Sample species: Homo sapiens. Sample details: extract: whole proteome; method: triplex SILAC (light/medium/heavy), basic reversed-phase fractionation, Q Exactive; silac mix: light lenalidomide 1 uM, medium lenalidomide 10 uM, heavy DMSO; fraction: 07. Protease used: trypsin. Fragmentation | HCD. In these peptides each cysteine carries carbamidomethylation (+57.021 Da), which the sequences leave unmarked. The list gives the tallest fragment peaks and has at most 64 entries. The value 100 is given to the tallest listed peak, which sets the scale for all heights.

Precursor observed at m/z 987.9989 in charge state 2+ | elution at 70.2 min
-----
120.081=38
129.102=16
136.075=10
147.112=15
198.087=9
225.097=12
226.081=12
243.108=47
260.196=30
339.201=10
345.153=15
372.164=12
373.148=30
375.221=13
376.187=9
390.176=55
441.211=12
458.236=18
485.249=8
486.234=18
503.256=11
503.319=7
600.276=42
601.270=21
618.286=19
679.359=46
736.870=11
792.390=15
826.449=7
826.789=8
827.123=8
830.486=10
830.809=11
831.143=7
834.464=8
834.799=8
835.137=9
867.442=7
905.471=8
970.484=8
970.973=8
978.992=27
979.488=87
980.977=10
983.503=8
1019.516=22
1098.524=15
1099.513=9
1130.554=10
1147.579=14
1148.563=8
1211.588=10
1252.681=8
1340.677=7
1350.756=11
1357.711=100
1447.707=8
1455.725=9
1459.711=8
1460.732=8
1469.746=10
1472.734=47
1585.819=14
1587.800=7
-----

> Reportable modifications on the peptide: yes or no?
No modification to report.

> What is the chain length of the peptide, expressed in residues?
Peptide length = 16 residues.

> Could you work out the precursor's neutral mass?
Mass (neutral) 1973.983 Da, computed as (m/z − 1.00728) × 2.

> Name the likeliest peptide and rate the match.
QNFIDPLQNLCEKDLK [almost certain]

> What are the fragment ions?
147.112 (y1+); 260.196 (y2+); 375.221 (y3+); 503.319 (y4+); 792.390 (y6+); 905.471 (y7+); 1019.516 (y8+); 1147.579 (y9+); 1357.711 (y11+); 679.359 (y11++); 1472.734 (y12+); 736.870 (y12++); 1585.819 (y13+); 243.108 (b2+); 390.176 (b3+); 503.256 (b4+); 618.286 (b5+); 129.102 (y1-H2O+); 1130.554 (y9-NH3+); 1340.677 (y11-NH3+); 225.097 (b2-H2O+); 226.081 (b2-NH3+); 372.164 (b3-H2O+); 373.148 (b3-NH3+); 485.249 (b4-H2O+); 486.234 (b4-NH3+); 600.276 (b5-H2O+); 978.992 (prec-H2O++); 979.488 (prec-NH3++); 339.201 (int PLQ); 376.187 (int FID); 120.081 (immonium F)